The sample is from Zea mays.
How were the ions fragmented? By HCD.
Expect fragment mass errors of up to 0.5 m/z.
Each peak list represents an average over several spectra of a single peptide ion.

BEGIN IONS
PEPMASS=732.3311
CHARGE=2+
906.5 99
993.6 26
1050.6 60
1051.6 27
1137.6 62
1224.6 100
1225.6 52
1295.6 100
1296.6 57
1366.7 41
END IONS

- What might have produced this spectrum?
  1. PAASSGSPW[Oxidation]YGPDR	confident, 99%

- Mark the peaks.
  906.5: y7, 993.6: y8 +S, 1050.6: y9 +G, 1137.6: y10 +S, 1224.6: y11 +S, 1295.6: y12 +A, 1366.7: y13 +A, 1051.6: y9 M+1, 1225.6: y11 M+1, 1296.6: y12 M+1

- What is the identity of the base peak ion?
  The ion at m/z 1295.6 is y12, corresponding to the last 12 residues (ASSGSPWYGPDR), charge 1+.

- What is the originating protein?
  Chlorophyll a-b binding protein M9, chloroplastic (CAB-M9, P27497), residues 41 to 54.

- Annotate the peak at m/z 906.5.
  The ion observed at m/z 906.5 is y7. It represents the last 7 residues (PWYGPDR), charge 1+.

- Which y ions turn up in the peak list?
  y7, y8, y9, y10, y11, y12 and y13.